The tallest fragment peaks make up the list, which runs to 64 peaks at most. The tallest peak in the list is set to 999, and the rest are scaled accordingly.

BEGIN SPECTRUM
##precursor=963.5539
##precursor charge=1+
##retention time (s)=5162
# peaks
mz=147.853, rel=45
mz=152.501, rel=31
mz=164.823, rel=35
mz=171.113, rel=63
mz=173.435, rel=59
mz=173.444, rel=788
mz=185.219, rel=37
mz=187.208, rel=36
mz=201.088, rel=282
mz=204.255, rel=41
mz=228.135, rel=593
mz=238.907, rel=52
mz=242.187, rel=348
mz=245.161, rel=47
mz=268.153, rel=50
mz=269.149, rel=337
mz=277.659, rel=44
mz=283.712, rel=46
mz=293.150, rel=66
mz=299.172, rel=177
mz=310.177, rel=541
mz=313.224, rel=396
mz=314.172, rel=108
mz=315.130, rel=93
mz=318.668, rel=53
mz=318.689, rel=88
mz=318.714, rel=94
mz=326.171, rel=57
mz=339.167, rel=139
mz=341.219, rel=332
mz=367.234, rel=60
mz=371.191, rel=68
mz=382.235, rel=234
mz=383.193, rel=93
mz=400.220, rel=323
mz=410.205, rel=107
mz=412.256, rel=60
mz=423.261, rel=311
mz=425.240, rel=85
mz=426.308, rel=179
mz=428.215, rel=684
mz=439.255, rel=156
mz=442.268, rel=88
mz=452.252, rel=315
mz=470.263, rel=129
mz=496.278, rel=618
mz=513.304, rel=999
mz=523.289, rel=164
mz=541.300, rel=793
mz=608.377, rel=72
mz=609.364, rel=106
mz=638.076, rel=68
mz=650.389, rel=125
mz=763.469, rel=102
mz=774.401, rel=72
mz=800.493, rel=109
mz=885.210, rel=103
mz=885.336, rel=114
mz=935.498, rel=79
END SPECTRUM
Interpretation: AELGGLLKY
Conf.: 0.65
Other possibilities: AELNILKY - 0.35
The fragments do not clearly separate these candidates.
Ion assignments, taking the likeliest candidate:
201.088: b2
228.135: internal-LGG
310.177: y2
314.172: b3
341.219: internal-LGGL
371.191: b4
400.220: a5
410.205: b5-H2O
423.261: y3
428.215: b5
513.304: a6
523.289: b6-H2O
541.300: b6
650.389: y6
763.469: y7

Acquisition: The sample material stems from Homo sapiens. Proteolytic digestion was not part of the sample preparation. MS instrument: Orbitrap Fusion.